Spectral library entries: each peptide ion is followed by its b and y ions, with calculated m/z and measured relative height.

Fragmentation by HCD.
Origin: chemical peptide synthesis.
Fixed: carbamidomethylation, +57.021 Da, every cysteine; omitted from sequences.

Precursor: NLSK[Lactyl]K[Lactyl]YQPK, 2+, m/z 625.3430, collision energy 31
147.113: 15% "y1"; 228.134: 50% "b2"
244.166: 95% "y2"; 315.166: 13% "b3"
372.224: 14% "y3"; 468.263: 12% "y6++"
511.779: 12% "y7++"; 535.287: 26% "y4"
568.322: 4% "y8++"; 715.398: 7% "b5"
735.404: 50% "y5"; 878.462: 2% "b6"
935.520: 27% "y6"; 1006.520: 2% "b7"
1022.552: 100% "y7"; 1135.636: 1% "y8"

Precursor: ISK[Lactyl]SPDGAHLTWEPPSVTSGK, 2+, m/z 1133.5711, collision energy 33
147.113: 5% "y1"; 204.134: 9% "y2"
291.166: 16% "y3"; 392.214: 28% "y4"
488.271: 6% "b4"; 491.282: 7% "y5"
578.314: 5% "y6"; 675.367: 10% "y7"
772.420: 100% "y8"; 889.939: 9% "y17++"
901.463: 5% "y9"; 933.455: 3% "y18++"
965.469: 14% "b9"; 1077.029: 4% "y20++"
1078.553: 10% "b10"; 1087.542: 9% "y10"
1179.600: 8% "b11"; 1188.589: 14% "y11"
1301.674: 4% "y12"; 1365.680: 6% "b12"
1438.733: 5% "y13"; 1494.722: 23% "b13"
1778.871: 5% "y17"

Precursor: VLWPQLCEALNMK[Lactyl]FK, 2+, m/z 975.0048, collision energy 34
147.113: 91% "y1"; 213.160: 100% "b2"
294.181: 82% "y2"; 494.297: 71% "y3"
625.338: 39% "y4"; 739.381: 69% "y5"
852.465: 57% "y6"; 923.502: 74% "y7"
1052.544: 35% "y8"

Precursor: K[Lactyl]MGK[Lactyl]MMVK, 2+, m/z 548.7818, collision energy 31
147.113: 50% "y1"; 246.181: 14% "y2"
295.154: 3% "b4++"; 332.164: 17% "b2"
360.675: 1% "b5++"; 377.222: 11% "y3"
383.204: 1% "y6++"; 389.185: 31% "b3"
448.724: 2% "y7++"; 589.301: 6% "b4"
708.378: 7% "y5"; 720.342: 11% "b5"
765.400: 100% "y6"; 851.382: 5% "b6"
896.440: 39% "y7"

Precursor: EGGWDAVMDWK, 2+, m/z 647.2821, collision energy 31
147.113: 62% "y1"; 187.071: 59% "b2"
244.093: 45% "b3"; 333.192: 100% "y2"
448.219: 28% "y3"; 579.260: 44% "y4"
616.236: 4% "b6"; 678.328: 45% "y5"
715.305: 4% "b7"; 749.365: 37% "y6"
864.392: 67% "y7"; 961.372: 1% "b9"
1050.471: 3% "y8"; 1107.493: 7% "y9"
1164.514: 2% "y10"

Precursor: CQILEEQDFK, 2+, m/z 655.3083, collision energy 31
147.113: 28% "y1"; 289.096: 100% "b2"
294.181: 40% "y2"; 333.658: 1% "y5++"
402.181: 31% "b3"; 409.208: 12% "y3"
454.722: 2% "y7++"; 511.264: 3% "y8++"
515.265: 8% "b4"; 537.267: 11% "y4"
666.309: 21% "y5"; 795.352: 42% "y6"
901.408: 1% "b7"; 908.436: 57% "y7"
1016.435: 1% "b8"; 1021.520: 52% "y8"

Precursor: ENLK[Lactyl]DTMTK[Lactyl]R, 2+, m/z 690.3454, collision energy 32
175.119: 34% "y1"; 244.093: 52% "b2"
357.177: 14% "b3"; 375.235: 14% "y2"
387.187: 2% "b6++"; 412.203: 2% "y6++"
476.283: 25% "y3"; 512.261: 13% "y7++"
557.293: 2% "b4"; 568.803: 1% "y8++"
603.290: 1% "b9++"; 607.323: 25% "y4"
708.371: 46% "y5"; 773.368: 1% "b6"
823.398: 100% "y6"; 904.408: 1% "b7"
1023.514: 48% "y7"; 1136.598: 12% "y8"

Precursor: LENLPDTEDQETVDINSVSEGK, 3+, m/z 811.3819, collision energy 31
147.113: 16% "y1"; 204.134: 20% "y2"
243.134: 26% "b2"; 333.177: 10% "y3"
357.177: 100% "b3"; 420.209: 47% "y4"
470.261: 37% "b4"; 519.277: 11% "y5"
567.314: 11% "b5"; 574.793: 1% "y11++"
606.309: 27% "y6"; 682.341: 2% "b6"
720.352: 43% "y7"; 783.388: 6% "b7"
833.436: 33% "y8"; 912.431: 7% "b8"
948.463: 65% "y9"; 981.942: 3% "y18++"
1027.458: 1% "b9"; 1038.484: 3% "y19++"
1047.532: 18% "y10"; 1095.506: 1% "y20++"
1148.579: 21% "y11"; 1155.516: 4% "b10"
1277.622: 5% "y12"; 1284.559: 1% "b11"
1385.607: 2% "b12"; 1405.681: 1% "y13"
1484.675: 4% "b13"; 1520.708: 2% "y14"
1599.702: 2% "b14"

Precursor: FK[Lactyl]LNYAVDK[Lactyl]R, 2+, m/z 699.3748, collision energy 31
175.119: 100% "y1"; 348.192: 97% "b2"
375.235: 61% "y2"; 405.213: 1% "b6++"
412.219: 16% "y6++"; 461.276: 20% "b3"
469.241: 2% "y7++"; 490.262: 19% "y3"
575.319: 12% "b4"; 589.330: 26% "y4"
660.367: 43% "y5"; 738.382: 9% "b5"
937.474: 59% "y7"; 1050.558: 96% "y8"

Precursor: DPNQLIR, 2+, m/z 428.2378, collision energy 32
175.119: 91% "y1"; 213.087: 24% "b2"
265.176: 1% "y4++"; 288.203: 74% "y2"
322.198: 2% "y5++"; 327.130: 8% "b3"
370.724: 68% "y6++"; 401.287: 60% "y3"
455.188: 14% "b4"; 529.346: 80% "y4"
568.273: 8% "b5"; 643.389: 100% "y5"
681.357: 1% "b6"; 740.441: 5% "y6"

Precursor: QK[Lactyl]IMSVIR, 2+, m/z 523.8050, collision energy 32
175.119: 33% "y1"; 288.203: 11% "y2"
329.182: 22% "b2"; 359.718: 1% "y6++"
387.271: 12% "y3"; 442.266: 4% "b3"
459.776: 1% "y7++"; 474.303: 51% "y4"
573.307: 1% "b4"; 605.344: 93% "y5"
660.339: 1% "b5"; 718.428: 100% "y6"
872.491: 1% "b7"; 918.544: 6% "y7"